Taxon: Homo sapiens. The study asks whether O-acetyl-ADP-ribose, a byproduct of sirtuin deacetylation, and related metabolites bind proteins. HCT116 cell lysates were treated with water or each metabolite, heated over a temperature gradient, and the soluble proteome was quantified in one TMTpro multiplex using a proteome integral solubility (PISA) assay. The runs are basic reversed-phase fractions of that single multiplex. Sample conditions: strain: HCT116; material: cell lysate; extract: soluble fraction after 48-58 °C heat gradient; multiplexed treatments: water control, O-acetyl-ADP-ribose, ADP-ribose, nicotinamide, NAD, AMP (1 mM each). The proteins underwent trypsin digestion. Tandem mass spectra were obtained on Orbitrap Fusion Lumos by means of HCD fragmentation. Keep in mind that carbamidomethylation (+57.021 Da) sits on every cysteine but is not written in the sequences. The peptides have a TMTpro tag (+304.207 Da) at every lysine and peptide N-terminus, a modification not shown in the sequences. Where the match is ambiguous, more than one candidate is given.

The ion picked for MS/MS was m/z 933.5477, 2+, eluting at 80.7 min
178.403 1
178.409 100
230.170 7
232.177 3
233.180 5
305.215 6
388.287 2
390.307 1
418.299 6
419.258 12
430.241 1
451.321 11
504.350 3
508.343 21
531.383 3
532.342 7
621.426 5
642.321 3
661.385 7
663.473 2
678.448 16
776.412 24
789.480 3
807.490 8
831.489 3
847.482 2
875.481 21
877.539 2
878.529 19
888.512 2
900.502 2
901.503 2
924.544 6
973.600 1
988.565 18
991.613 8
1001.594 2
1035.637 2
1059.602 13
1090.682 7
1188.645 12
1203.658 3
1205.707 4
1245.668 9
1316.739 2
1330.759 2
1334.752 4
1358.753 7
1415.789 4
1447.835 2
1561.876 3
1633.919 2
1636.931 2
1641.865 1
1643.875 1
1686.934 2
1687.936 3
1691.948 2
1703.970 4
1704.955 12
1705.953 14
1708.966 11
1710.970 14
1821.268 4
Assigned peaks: 451.321 = y1, 508.343 = y2, 621.426 = y3, 678.448 = y4, 807.490 = y5, 878.529 = y6, 991.613 = y7, 1090.682 = y8, 1205.707 = y9, 1334.752 = y10, 1447.835 = y11, 419.258 = b1, 532.342 = b2, 661.385 = b3, 776.412 = b4, 875.481 = b5, 988.565 = b6, 1059.602 = b7, 1188.645 = b8, 1245.668 = b9, 1358.753 = b10, 1316.739 = y10-H2O, 504.350 = a2, 847.482 = a5, 1330.759 = a10, 924.544 = p-H2O(2+), 305.215 = intact tag
Peptide candidates: {"NIEDVIAQ(deam)GIGK": 0.99}
Error: +2.9 ppm | Explained intensity: 52% | Cleavages seen: 11 of 11 | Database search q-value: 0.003 | From protein: Large ribosomal subunit protein P2 (RPLP2, P05387) | Location: 50-61 | Measured neutral mass: 1865.081 Da | Stretches of unproven order: none